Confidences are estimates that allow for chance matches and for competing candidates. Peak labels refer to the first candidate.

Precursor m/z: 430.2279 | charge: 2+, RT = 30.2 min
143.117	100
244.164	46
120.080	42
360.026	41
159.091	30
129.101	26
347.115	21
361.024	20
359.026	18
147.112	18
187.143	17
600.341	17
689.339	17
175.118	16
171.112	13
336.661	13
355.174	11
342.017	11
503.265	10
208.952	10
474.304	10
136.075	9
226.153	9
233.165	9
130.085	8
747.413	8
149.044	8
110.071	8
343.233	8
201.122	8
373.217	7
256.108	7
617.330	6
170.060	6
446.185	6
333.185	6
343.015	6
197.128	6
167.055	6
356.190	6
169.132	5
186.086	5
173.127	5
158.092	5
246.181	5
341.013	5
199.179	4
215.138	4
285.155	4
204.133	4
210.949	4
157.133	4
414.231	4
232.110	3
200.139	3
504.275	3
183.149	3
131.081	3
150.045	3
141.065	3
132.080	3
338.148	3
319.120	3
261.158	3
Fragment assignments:
ion	m/z
y1	147.11
y2	244.16
y3	343.23
y4	503.27
y5	689.34
b2	171.11
y1-H2O	129.10
y1-NH3	130.09
y2-H2O	226.15
y5-NH3++	336.66
a2	143.12
int(WC[Carbamidomethyl]V)	446.19
immonium W	159.09
Matches:
  GIWC[Carbamidomethyl]VPK | probable
Modifications: carbamidomethylation on C4
Monoisotopic mass: 858.4422 Da
Error: -1.1 ppm
Bond coverage: 5 of 6
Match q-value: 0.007
Neutral mass: 858.441 Da
Residues whose order the peaks leave open: G1-I2

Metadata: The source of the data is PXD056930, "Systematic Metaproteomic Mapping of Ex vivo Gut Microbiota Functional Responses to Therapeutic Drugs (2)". The study tests how 312 therapeutic compounds affect the metaproteomes of six ex vivo cultured human gut microbiota, looking at functional redundancy and antimicrobial resistance proteins. This deposit holds two label-free runs from the drug-screen plates. Sample details: organism: human gut metagenome; material: feces (ex vivo cultured gut microbiota). The protease used was trypsin. Recorded with HCD fragmentation (instrument: Orbitrap Exploris 480).